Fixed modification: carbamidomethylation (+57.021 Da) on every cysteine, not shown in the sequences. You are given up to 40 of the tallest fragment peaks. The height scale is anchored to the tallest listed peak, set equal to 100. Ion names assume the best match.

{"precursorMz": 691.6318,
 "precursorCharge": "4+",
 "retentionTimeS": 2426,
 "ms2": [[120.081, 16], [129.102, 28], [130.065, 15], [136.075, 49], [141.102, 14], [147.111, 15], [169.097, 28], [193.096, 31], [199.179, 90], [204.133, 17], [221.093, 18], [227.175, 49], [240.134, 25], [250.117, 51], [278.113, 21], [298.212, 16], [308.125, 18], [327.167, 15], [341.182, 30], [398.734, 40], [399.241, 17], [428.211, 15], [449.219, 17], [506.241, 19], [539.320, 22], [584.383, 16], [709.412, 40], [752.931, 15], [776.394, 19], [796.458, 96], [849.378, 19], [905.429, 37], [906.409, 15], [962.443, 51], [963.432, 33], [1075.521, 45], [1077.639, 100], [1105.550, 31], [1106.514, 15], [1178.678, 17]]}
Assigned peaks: y1-H2O 129.102, imm. Y 136.075, int(PA-CO) 141.102, y1 147.111, int(PA) 169.097, a2 199.179, b2 227.175, int(PAA) 240.134, int(YN-CO) 250.117, int(YN) 278.113, b3 298.212, int(PAAT) 341.182, y7²⁺ 398.734, y10²⁺ 539.320, y5 584.383, y14²⁺ 709.412, y15²⁺ 752.931, y7 796.458, b10 1075.521, y10 1077.639, y11 1178.678
Ranking:
* IIAYNKDGEAIASPAATPALPDIARPK | high
Mods: none
Precursor mass error: +0.5 ppm
Explained intensity: 66%
Cleavages seen: 10 of 26
Stretches of unproven order: Y4-A10, I11-A12, P14-A16, P18-L20, P21-D22, I23-P26

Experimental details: This one is from Bacillus subtilis. The digesting enzyme was trypsin. MS instrument: Q Exactive.